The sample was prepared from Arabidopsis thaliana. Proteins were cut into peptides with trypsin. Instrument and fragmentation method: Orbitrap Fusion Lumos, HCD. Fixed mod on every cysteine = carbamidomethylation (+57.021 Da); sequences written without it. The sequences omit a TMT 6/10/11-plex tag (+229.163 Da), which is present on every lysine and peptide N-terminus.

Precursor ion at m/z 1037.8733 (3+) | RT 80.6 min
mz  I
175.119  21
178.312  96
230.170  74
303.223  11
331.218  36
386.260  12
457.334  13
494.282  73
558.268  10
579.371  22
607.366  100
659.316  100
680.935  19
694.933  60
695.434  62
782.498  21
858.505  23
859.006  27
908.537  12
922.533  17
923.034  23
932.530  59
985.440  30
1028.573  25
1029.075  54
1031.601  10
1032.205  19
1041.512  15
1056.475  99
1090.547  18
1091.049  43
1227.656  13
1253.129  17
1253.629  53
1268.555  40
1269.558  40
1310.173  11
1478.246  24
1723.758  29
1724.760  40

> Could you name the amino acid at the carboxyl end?
Residue: arginine (R).

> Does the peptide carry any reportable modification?
None to report.

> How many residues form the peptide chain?
23 residues in total.

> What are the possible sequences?
TYLPLDVKPTEQPDAPNDTGYYR
Confidence in the match: 99%

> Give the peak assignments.
175.119 [y1], 558.268 [y4], 659.316 [y5], 985.440 [y8], 1056.475 [y9], 1268.555 [y11], 1723.758 [y15], 1090.547 [y17^2], 1253.129 [y20^2], 331.218 [b1], 494.282 [b2], 607.366 [b3], 932.530 [b6], 1031.601 [b7], 694.933 [b8^2], 858.505 [b11^2], 922.533 [b12^2], 1028.573 [b14^2], 303.223 [a1], 579.371 [a3], 1032.205 [parent-17^3], 457.334 [VK internal], 782.498 [PLDVK internal], 230.170 [tag ion], 695.434 [b8^2 iso1], 859.006 [b11^2 iso1], 923.034 [b12^2 iso1], 1029.075 [b14^2 iso1], 1091.049 [y17^2 iso1], 1269.558 [y11 iso1], 1724.760 [y15 iso1]

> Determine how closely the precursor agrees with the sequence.
The theoretical m/z is 1037.8728, which gives an error of +0.5 ppm.

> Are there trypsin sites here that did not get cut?
None present.